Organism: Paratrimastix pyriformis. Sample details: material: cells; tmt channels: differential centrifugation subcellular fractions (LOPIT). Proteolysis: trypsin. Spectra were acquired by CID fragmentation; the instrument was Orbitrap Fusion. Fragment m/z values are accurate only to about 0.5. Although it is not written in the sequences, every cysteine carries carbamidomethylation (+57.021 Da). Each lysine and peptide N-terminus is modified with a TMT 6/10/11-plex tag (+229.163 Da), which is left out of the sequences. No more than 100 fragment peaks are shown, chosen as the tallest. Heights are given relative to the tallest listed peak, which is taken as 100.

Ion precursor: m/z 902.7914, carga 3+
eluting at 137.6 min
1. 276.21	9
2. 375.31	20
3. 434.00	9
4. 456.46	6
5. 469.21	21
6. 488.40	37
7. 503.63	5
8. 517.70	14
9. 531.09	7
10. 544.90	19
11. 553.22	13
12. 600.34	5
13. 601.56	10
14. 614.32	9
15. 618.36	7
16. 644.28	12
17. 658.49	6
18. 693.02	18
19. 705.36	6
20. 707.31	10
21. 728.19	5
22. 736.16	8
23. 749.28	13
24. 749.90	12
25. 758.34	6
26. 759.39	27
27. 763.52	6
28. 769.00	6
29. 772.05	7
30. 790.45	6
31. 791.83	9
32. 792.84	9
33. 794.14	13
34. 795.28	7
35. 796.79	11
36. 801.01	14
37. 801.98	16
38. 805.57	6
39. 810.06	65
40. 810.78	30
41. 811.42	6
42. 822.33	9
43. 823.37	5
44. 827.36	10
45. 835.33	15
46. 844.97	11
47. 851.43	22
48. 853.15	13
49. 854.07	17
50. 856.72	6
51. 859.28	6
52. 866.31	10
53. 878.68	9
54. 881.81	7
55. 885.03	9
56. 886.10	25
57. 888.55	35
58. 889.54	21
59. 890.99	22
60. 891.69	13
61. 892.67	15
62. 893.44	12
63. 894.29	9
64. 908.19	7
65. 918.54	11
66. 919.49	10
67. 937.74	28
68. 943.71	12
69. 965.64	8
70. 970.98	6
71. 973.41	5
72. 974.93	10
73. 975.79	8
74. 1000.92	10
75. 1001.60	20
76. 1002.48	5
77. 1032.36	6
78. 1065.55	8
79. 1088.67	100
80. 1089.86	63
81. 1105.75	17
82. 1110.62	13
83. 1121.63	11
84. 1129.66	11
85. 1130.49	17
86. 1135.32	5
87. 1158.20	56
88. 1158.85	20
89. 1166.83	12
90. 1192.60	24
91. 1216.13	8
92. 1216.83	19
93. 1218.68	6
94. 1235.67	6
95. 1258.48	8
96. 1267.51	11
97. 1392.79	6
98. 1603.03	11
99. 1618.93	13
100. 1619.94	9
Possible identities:
- EWTGSQGLPNDGFSIEN(deam)GVLVTR (98%)
Modified residues: deamidation on N17; Error: +0.9 ppm; Source protein: Dynein heavy chain 2 (PAPYR_7518, A0ABQ8UCZ1)
Fragment ions:
| m/z | ion |
|---|---|
| 1088.67 | y10 or b8 |
| 810.06 | b13^2+ or y15^2+ |
| 488.40 | y4 |
| 888.55 | y8 |
| 759.39 | y7 |
| 889.54 | y8 isotope |
| 1001.60 | y9 |
| 375.31 | y3 |
| 544.90 | y10^2+ or b8^2+ |
| 801.01 | b13-18^2+ or y15-18^2+ |
| 1618.93 | y15 or b13 |
| 1166.83 | b20^2+ |
| 918.54 | b6 |
| 276.21 | y2 |
| 1216.13 | b21^2+ |
| 965.64 | b16-18^2+ |
| 1218.68 | y11-17 |
| 1235.67 | y11 |
| 790.45 | b5 |